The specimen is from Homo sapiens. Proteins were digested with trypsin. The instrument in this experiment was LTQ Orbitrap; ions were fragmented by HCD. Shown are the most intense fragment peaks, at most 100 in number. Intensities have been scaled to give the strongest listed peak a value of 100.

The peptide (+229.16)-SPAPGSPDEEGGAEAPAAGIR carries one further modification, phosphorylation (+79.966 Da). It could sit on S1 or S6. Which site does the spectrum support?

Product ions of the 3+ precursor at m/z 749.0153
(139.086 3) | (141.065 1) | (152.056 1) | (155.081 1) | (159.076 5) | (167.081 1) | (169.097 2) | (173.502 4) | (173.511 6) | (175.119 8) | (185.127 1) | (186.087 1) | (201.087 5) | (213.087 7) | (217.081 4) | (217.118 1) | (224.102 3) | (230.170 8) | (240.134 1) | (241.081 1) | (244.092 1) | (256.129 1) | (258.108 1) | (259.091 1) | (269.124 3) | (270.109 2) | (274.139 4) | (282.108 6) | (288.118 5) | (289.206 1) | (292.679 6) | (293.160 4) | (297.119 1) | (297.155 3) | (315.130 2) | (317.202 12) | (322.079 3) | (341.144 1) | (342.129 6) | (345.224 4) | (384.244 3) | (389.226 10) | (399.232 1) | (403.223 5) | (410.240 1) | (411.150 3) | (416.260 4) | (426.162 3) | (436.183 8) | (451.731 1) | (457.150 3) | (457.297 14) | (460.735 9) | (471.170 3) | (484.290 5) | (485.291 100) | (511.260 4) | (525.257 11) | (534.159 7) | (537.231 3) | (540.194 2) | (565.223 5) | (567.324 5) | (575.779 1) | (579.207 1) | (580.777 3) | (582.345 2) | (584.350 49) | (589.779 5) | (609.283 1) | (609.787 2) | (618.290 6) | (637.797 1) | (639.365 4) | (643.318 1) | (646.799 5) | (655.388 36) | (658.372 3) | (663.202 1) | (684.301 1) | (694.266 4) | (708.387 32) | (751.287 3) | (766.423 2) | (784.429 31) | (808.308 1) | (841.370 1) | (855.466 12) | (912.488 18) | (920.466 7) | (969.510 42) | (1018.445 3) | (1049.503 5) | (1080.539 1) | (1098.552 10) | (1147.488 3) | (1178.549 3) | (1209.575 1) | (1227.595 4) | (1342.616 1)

Site: S6. Peptide: (+229.16)-SPAPGS(+79.97)PDEEGGAEAPAAGIR. On the basis of b(1) at 317.202, b(3) at 485.291 and b(5) at 639.365, the site that fits is S6, not S1.

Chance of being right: 99%
Annotated peaks:
ion	m/z
int PG	155.081
int PA	169.097
y(1)	175.119
int GGA	186.087
int AE	201.087
int PD	213.087
cleaved tag	230.170
int APA	240.134
int EE-H2O	241.081
int EGG	244.092
int GAE	258.108
int EE	259.091
a(1)	289.206
y(6)++	292.679
int PAAG	297.155
int EGGA	315.130
b(1)	317.202
int PGS(+79.97)	322.079
int PDE	342.129
y(3)	345.224
y(4)-NH3	399.232
int PAAGI	410.240
y(4)	416.260
a(3)	457.297
int PDEE	471.170
b(3)	485.291
int PGS(+79.97)PD	534.159
y(6)-NH3	567.324
b(4)	582.345
y(6)	584.350
b(5)	639.365
y(7)	655.388
int PGS(+79.97)PDE	663.202
b(6)-H3PO4	708.387
y(8)-H2O	766.423
y(8)	784.429
y(9)	855.466
y(10)	912.488
b(8)-H3PO4	920.466
y(11)	969.510
b(8)	1018.445
b(9)-H3PO4	1049.503
y(12)-H2O	1080.539
y(12)	1098.552
b(9)	1147.488
b(10)-H3PO4	1178.549
y(13)-H2O	1209.575
y(13)	1227.595
y(14)	1342.616